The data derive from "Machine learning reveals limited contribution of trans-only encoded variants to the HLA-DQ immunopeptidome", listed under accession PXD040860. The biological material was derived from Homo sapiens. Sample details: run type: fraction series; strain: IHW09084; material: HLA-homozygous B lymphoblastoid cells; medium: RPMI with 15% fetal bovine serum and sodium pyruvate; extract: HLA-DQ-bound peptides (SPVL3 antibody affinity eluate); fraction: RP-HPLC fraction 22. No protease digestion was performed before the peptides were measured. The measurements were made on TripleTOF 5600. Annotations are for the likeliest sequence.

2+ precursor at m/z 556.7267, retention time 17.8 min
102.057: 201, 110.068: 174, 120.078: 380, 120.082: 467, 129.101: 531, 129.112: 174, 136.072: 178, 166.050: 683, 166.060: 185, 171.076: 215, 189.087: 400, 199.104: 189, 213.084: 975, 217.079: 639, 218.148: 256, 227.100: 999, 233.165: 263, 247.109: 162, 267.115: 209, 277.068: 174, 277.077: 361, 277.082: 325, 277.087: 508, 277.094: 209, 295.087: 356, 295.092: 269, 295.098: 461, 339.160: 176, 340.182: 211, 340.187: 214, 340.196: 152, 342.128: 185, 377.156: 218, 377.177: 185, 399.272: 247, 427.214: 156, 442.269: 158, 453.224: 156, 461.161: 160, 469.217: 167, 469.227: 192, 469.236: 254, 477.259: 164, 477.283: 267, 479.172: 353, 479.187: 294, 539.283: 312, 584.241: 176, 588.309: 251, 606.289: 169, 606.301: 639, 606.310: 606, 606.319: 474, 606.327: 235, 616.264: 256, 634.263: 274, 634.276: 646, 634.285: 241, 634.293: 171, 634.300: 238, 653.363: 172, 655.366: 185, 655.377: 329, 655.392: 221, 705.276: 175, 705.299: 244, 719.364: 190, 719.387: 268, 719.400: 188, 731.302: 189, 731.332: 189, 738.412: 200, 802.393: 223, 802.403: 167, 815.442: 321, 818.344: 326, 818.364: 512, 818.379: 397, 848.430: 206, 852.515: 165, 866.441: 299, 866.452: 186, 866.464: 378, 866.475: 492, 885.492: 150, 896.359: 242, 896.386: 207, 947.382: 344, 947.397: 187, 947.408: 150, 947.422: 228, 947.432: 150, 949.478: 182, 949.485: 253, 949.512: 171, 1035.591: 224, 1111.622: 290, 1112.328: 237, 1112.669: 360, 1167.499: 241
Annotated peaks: 120.082: imm F, 166.050: y1, 189.087: a2, 217.079: b2, 277.087: y2-H2O, 295.098: y2, 340.187: int PEI, 342.128: int DPE, 461.161: b4-H2O, 469.227: int PEIE, 479.172: b4, 616.264: y5-H2O, 634.276: y5, 705.276: b6, 731.302: y6-H2O, 818.364: b7, 896.359: y7, 947.397: b8
Peptide: SEFDPEIEM[Oxidation]
How sure: confident, 98%
Chemical formula: C47H69N9O20S; Calculated monoisotopic mass: 1111.4380 Da; Precursor mass error: +0.8 ppm; Cleavages seen: 5 of 8; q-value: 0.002; From protein: Tripartite motif-containing protein 44 (TRIM44, Q96DX7); Residues: 161-169; Organism: Homo sapiens; Measured neutral mass: 1111.439 Da; Order not fixed by the main ion series: S1-E2, F3-D4, P5-E6